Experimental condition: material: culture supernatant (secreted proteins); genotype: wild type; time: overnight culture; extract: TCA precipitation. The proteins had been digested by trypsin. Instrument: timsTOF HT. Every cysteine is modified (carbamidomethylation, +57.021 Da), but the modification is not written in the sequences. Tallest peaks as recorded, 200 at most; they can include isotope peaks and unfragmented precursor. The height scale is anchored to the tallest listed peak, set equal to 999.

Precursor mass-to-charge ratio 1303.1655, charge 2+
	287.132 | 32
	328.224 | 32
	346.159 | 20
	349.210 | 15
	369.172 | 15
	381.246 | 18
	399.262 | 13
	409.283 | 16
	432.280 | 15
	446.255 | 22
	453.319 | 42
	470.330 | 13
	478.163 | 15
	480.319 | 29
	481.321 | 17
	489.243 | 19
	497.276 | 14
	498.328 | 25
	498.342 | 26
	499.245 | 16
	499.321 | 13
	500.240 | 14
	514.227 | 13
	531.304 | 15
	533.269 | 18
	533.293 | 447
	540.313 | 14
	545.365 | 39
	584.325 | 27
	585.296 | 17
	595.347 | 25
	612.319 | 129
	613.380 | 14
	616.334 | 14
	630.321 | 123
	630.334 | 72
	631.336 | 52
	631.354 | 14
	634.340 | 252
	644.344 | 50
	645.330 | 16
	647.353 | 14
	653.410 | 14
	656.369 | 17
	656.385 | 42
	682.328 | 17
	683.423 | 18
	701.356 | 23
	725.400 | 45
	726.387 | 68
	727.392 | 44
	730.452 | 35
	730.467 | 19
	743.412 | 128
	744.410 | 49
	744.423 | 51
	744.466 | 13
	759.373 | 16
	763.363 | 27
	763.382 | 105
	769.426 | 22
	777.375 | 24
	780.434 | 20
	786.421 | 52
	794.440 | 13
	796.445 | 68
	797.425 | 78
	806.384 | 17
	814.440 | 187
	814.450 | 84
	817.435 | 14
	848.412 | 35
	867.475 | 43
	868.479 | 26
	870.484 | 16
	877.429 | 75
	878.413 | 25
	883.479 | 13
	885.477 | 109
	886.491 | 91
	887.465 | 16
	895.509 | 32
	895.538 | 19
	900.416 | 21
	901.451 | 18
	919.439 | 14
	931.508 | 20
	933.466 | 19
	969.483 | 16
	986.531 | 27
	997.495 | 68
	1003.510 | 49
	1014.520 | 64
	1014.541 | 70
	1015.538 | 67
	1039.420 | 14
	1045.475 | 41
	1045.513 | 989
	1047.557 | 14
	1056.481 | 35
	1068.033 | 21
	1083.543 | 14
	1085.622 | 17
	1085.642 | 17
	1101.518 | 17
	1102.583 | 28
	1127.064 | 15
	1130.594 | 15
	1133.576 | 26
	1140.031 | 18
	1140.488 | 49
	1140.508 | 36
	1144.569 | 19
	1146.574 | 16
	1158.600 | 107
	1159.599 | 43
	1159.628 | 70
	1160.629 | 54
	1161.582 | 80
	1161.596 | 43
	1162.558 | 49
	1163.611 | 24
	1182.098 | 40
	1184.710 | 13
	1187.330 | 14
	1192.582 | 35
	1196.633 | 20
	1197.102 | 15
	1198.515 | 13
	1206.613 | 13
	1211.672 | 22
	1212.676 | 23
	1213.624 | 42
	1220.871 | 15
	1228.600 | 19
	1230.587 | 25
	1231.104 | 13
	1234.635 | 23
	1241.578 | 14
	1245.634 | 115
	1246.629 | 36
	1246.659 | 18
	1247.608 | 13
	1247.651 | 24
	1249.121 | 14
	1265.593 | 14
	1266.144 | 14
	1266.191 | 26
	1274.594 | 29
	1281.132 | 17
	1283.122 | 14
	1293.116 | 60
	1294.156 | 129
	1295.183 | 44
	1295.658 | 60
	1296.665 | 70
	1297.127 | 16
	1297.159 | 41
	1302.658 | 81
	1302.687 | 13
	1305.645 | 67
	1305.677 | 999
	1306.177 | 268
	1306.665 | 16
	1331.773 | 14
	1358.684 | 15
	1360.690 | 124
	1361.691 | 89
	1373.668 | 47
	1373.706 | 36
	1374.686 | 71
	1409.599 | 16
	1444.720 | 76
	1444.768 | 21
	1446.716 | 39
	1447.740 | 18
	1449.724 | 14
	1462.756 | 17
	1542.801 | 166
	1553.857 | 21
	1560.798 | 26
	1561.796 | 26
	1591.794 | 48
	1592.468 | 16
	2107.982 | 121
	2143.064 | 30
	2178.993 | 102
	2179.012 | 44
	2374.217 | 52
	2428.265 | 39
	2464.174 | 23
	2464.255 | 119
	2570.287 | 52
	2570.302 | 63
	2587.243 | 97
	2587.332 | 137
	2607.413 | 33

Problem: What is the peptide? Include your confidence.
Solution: MVNATLLAAEFAQSLPANETPSTTK
Conf.: 99%

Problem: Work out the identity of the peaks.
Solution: 349.210: y3, 533.293: y5, 634.340: y6, 763.382: y7, 877.429: y8, 1045.513: y10, 1158.600: y11, 1245.634: y12, 1373.706: y13, 1444.720: y14, 1591.794: y15, 630.334: b6, 743.412: b7, 814.450: b8, 885.477: b9, 1014.520: b10, 1161.596: b11, 1360.690: b13, 1447.740: b14, 1560.798: b15, 616.334: y6-18, 1228.600: y12-17, 612.319: b6-18, 725.400: b7-18, 726.387: b7-17, 796.445: b8-18, 797.425: b8-17, 867.475: b9-18, 997.495: b10-17, 1144.569: b11-17, 1542.801: b15-18, 986.531: a10, 1294.156: parent-18^2+, 328.224: internal TLL, 399.262: internal ATLL, 631.336: b6 M+1, 727.392: b7-17 M+1, 744.410: b7 M+1, 868.479: b9-18 M+1, 1159.599: y11 M+1, 1246.629: y12 M+1, 1361.691: b13 M+1, 1561.796: b15 M+1